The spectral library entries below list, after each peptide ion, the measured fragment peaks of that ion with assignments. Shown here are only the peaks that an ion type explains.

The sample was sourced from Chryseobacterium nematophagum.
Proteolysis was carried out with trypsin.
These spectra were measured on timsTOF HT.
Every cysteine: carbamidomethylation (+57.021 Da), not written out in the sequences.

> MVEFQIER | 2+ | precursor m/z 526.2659
203.122 (I=2) (a2)
304.163 (I=1) (y2)
360.155 (I=2) (b3)
405.178 (I=2) (internal EFQ)
417.247 (I=4) (y3)
528.279 (I=5) (y4-17)
545.304 (I=15) (y4)
692.374 (I=39) (y5)
803.403 (I=10) (y6-18)
821.417 (I=100) (y6)
920.484 (I=22) (y7)
P(correct): 99%

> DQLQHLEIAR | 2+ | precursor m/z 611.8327
244.093 (I=9) (b2)
246.154 (I=2) (y2)
339.169 (I=1) (b3-18)
357.175 (I=4) (b3)
359.242 (I=6) (y3)
370.210 (I=1) (internal QLQ)
424.748 (I=2) (y7-18^2)
433.749 (I=3) (y7^2)
468.210 (I=1) (b4-17)
485.236 (I=4) (b4)
488.285 (I=21) (y4)
490.292 (I=7) (y8^2)
594.299 (I=6) (a5)
601.369 (I=39) (y5)
605.269 (I=2) (b5-17)
622.297 (I=9) (b5)
707.382 (I=2) (a6)
720.415 (I=2) (y6-18)
721.398 (I=3) (y6-17)
735.382 (I=4) (b6)
738.425 (I=80) (y6)
848.467 (I=11) (y7-18)
849.458 (I=15) (y7-17)
864.424 (I=5) (b7)
866.483 (I=48) (y7)
961.555 (I=3) (y8-18)
977.510 (I=4) (b8)
979.568 (I=24) (y8)
1048.545 (I=4) (b9)
1089.609 (I=23) (y9-18)
1107.640 (I=8) (y9)
1222.655 (I=100) (prec)
P(correct): 99%